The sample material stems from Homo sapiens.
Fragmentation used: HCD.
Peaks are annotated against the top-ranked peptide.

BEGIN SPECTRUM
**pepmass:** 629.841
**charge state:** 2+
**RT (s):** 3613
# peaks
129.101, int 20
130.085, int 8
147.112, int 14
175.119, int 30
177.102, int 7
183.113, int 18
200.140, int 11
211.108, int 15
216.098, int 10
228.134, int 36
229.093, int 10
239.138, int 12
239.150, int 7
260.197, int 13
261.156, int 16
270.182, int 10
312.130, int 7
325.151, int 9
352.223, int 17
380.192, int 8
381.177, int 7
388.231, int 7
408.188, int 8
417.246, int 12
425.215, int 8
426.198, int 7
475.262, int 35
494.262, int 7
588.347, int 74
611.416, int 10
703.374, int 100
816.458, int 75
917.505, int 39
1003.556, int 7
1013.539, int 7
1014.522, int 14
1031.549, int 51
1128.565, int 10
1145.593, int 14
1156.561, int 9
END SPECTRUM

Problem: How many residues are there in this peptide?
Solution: 11 amino acid residues.

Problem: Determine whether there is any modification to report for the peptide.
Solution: Negative.

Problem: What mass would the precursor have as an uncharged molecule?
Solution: The neutral mass is 1257.667 Da, from (m/z − 1.00728) × 2.

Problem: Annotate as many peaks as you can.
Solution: 175.119: y1; 388.231: y3; 475.262: y4; 588.347: y5; 703.374: y6; 816.458: y7; 917.505: y8; 1031.549: y9; 1145.593: y10; 228.134: b2; 1013.539: y9-H2O; 1014.522: y9-NH3; 1128.565: y10-NH3; 211.108: b2-NH3; 325.151: b3-NH3; 425.215: b4-H2O; 426.198: b4-NH3; 200.140: a2; 216.098: NT internal; 229.093: NN internal

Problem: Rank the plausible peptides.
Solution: LNNTLDLSNVR
ID confidence: 0.99

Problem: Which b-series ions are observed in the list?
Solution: b2.

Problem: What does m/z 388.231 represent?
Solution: m/z 388.231, ion y3, the last 3 residues (NVR), charge 1+.

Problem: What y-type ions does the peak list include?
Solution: y1, y3, y4, y5, y6, y7, y8, y9 and y10.

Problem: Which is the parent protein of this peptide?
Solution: WASH complex subunit 5 (WASHC5, Q12768), residues 314 to 324.